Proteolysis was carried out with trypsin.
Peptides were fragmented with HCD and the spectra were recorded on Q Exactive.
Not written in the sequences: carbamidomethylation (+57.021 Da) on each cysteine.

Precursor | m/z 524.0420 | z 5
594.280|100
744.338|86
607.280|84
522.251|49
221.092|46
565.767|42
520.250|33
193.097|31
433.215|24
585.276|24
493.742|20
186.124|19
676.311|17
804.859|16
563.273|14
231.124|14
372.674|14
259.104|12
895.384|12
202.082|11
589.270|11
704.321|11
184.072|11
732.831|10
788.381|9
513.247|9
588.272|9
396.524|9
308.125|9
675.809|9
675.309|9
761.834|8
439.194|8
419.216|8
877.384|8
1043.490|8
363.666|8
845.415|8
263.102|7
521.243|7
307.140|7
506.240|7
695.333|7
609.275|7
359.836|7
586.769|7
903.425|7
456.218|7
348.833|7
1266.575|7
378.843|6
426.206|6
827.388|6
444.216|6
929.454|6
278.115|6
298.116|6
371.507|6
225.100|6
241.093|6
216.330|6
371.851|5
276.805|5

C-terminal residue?
R (arginine).

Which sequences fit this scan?
YGSGGGSKGGSISGGGYGSGGGKHSSGGGSR [almost certain, 99%]

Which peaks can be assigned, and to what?
m/z 433.215: y5
m/z 520.250: y6
m/z 607.280: y7
m/z 744.338: y8
m/z 372.674: y8(2+)
m/z 929.454: y10
m/z 493.742: y11(2+)
m/z 1043.490: y12
m/z 522.251: y12(2+)
m/z 565.767: y13(2+)
m/z 594.280: y14(2+)
m/z 396.524: y14(3+)
m/z 675.809: y15(2+)
m/z 704.321: y16(2+)
m/z 732.831: y17(2+)
m/z 804.859: y19(2+)
m/z 221.092: b2
m/z 308.125: b3
m/z 895.384: b11
m/z 1266.575: b16
m/z 589.270: y7-H2O
m/z 363.666: y8-H2O(2+)
m/z 513.247: y12-H2O(2+)
m/z 585.276: y14-H2O(2+)
m/z 676.311: b8-H2O
m/z 877.384: b11-H2O
m/z 439.194: b11-H2O(2+)
m/z 193.097: a2
m/z 184.072: GSG-H2O internal
m/z 186.124: KG internal
m/z 202.082: GSG internal
m/z 225.100: HS internal
m/z 259.104: GSGG internal
m/z 278.115: GGY internal

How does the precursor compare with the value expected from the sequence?
That is an error of +1.0 ppm, since the calculated m/z is 524.0415.

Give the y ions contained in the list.
y5, y6, y7, y8, y10, y11, y12, y13, y14, y15, y16, y17 and y19.